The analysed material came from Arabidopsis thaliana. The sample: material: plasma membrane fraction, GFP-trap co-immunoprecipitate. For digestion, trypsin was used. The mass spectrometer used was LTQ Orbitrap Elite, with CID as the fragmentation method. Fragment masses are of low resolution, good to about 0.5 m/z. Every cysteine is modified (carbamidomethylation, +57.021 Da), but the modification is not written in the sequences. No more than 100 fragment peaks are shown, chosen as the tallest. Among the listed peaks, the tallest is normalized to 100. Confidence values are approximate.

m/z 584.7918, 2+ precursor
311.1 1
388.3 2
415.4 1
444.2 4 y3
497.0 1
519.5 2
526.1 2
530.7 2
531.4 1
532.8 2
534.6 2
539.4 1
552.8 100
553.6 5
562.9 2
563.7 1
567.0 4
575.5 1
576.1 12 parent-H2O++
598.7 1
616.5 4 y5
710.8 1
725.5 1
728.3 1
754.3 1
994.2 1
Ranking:
#1 YM(+15.99)IEGDLRR: 98%
Precursor error: -1.4 ppm | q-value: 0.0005 | Organism: Arabidopsis thaliana | Observed mass: 1167.569 Da | Order not fixed by the main ion series: Y1-E4, G5-D6, L7-R9